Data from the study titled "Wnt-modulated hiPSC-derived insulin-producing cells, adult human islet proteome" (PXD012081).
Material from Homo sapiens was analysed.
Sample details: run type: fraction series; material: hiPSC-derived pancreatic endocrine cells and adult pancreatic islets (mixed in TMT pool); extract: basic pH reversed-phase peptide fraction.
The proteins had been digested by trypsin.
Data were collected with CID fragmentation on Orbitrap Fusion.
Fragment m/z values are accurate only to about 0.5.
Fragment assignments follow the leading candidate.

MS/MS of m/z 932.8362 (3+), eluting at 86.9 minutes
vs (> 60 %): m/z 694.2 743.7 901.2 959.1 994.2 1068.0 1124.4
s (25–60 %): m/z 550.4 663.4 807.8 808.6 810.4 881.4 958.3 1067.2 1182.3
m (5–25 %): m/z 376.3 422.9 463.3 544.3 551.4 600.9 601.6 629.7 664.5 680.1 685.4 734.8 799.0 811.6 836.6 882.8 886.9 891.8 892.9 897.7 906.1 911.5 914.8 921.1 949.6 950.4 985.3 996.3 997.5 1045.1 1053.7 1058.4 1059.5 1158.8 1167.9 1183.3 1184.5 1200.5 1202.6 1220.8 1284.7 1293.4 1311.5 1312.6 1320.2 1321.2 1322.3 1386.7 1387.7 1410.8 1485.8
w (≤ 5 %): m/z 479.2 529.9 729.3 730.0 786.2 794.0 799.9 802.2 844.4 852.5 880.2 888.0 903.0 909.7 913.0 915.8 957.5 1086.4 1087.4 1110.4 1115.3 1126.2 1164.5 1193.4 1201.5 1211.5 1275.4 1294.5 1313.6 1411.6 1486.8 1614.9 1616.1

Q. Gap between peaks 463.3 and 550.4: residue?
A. They sit 87.1 apart, and that matches serine (S) (residue mass 87.0).

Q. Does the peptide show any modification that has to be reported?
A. Yes, it bears a TMT 6/10/11-plex tag on the N-terminus, a TMT 6/10/11-plex tag on K2 and a TMT 6/10/11-plex tag on K19.

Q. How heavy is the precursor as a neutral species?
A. Result 2795.487 Da; calc: (m/z − 1.00728) × 3.

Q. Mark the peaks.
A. 376.3: y1 +K(tmt), 463.3: y2 +S, 550.4: y3 +S, 663.4: y4 +L, 810.4: y5 +F, 881.4: y6 +A, 996.3: y7 +D, 1182.3: y9 +GE, 1311.5: y10 +E, 1410.8: y11 +V, 844.4: b3 +(tmt)-QK(tmt)E, 957.5: b4 +L, 479.2: b4^2, 1086.4: b5 +E, 1200.5: b6 +N, 600.9: b6^2, 629.7: b7^2 +G, 1386.7: b8 +E, 694.2: b8^2, 1485.8: b9 +V, 743.7: b9^2, 1614.9: b10 +E, 807.8: b10^2, 836.6: b11^2 +G, 901.2: b12^2 +E, 958.3: b13^2 +D, 994.2: b14^2 +A, 1068.0: b15^2 +F, 1124.4: b16^2 +L, 1167.9: b17^2 +S, 911.5: y15-H2O^2, 949.6: b13-H2O^2, 985.3: b14-H2O^2 or b14-NH3^2, 1058.4: b15-H2O^2 or a5, 551.4: y3 iso1, 664.5: y4 iso1, 997.5: y7 iso1, 1183.3: y9 iso1, 1201.5: b6 iso1, 1312.6: y10 iso1, 1387.7: b8 iso1, 1411.6: y11 iso1, 1486.8: b9 iso1, 1616.1: b10 iso1

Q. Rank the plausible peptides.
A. (tmt)-QK(tmt)ELENGEVEGEDAFLSSK(tmt) - 99%

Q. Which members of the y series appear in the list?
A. y1, y2, y3, y4, y5, y6, y7, y9, y10 and y11.